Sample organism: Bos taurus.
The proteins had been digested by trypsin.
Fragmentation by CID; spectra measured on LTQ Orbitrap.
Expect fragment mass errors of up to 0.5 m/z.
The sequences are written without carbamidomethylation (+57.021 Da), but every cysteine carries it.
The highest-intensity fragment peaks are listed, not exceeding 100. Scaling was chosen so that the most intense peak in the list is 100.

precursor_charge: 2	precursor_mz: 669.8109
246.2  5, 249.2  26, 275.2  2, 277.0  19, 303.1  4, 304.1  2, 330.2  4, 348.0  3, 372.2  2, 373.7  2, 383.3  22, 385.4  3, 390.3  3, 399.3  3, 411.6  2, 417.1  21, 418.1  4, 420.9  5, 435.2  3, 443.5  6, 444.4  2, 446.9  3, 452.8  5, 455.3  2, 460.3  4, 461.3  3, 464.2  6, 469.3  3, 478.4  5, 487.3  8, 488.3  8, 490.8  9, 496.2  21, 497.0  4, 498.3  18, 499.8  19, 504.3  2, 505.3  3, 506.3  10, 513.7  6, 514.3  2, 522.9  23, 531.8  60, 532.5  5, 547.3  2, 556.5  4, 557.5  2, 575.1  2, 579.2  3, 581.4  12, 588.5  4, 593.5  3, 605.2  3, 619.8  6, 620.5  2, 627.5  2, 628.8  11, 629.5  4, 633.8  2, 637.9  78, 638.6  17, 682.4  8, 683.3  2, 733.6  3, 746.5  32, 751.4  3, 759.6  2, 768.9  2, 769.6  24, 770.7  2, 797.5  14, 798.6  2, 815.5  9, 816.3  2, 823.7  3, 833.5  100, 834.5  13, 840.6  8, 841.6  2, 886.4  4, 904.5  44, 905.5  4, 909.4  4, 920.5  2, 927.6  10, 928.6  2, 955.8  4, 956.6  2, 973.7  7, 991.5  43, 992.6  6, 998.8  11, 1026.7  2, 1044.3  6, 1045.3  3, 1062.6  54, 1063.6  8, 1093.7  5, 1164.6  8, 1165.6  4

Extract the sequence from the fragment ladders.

The precursor, m/z 669.8109 with charge state 2+, has neutral mass 1337.607 Da.

y ions, from the C-terminus, starting at water plus a proton (19.018):
y2 246.2: +227.2 = possibly A + R, or K/Q + V, or L/I + N
y3 383.3: +137.1 = H
y4 498.3: +115.0 = D
y6 746.5: +248.2 = possibly F + T, or M(+15.99) + T
y7 833.5: +87.0 = S
y8 904.5: +71.0 = A
y9 991.5: +87.0 = S
y10 1062.6: +71.1 = A
Mass difference, last y ion to MH+: 276.0 = possibly E + F, or E + M(+15.99), or L/I + Y

b series, N-terminal residue first, counted from a proton (1.007):
b 506.3: +505.3 = an unassigned stretch
b 593.5: +87.2 = S
b 1164.6: +571.1 = an unassigned stretch
Last b ion to whole peptide (MH+, less water): 156.0 = R

b 1164.6 plus y 246.2 differs from the neutral mass plus two protons by 71.2 = A

Putting the steps together: [276.0]ASAS[248.2]DHAR. This is not a full sequence.

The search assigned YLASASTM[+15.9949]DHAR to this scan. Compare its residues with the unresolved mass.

276.0 = YL (calculated 276.147)
248.2 = TM[+15.9949] (calculated 248.083)
Whole peptide: calculated 1337.603 Da, measured 1337.607.

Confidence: confident
Peak assignments: 246.2: y2, 249.2: a2, 383.3: y3, 478.4: a5, 496.2: y9(2+), 498.3: y4, 506.3: b5, 522.9: y10-18(2+), 531.8: y10(2+), 593.5: b6, 746.5: y6, 815.5: y7-18, 833.5: y7, 834.5: y7 isotope, 886.4: y8-18, 904.5: y8, 905.5: y8 isotope, 991.5: y9, 992.6: y9 isotope, 1062.6: y10, 1063.6: y10 isotope, 1164.6: b11, 1165.6: b11 isotope